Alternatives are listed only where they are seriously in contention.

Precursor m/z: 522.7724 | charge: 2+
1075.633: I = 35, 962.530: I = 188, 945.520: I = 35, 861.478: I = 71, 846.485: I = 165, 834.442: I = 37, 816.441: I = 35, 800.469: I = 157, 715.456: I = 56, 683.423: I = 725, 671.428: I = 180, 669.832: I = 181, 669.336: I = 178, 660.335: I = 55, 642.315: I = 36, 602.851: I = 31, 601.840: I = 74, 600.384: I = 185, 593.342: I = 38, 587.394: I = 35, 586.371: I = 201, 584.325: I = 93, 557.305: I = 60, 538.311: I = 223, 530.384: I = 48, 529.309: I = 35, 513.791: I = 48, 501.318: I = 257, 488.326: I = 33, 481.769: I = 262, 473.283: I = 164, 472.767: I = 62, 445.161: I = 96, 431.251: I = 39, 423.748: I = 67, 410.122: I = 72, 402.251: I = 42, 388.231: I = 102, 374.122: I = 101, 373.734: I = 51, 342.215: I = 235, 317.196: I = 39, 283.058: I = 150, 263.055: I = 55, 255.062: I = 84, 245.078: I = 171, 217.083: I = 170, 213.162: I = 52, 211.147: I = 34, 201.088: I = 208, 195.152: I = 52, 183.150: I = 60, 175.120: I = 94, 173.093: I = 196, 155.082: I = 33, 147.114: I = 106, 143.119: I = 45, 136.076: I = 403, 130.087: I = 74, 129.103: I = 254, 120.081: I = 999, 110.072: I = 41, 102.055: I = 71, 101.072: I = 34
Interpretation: DEEAVIAAAR, probability 0.99
Calculated mass: 1043.5247 Da
Mass error: +5.3 ppm
Matched intensity: 20%
Bond coverage: 7 of 9
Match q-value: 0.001
Neutral mass: 1043.530 Da
Peptide ends: one end was not made by the enzyme
Ion assignments:
* 175.12 = y1
* 317.20 = y3
* 388.23 = y4
* 501.32 = y5
* 600.38 = y6
* 671.43 = y7
* 800.47 = y8
* 245.08 = b2
* 374.12 = b3
* 445.16 = b4
* 217.08 = a2
* 102.06 = immonium E

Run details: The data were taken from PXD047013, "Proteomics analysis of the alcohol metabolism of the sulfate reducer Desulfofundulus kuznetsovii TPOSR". Sample organism: Desulfofundulus sp. TPOSR. Sample details: strain: TPOSR (DSM 110707); genome: GCF_011393055.1; material: cells; treatment: methanol (20 mM) as electron donor; time: mid-exponential phase. Proteins were digested with trypsin. Fragmentation was carried out by HCD, with Orbitrap Exploris 480 as the instrument.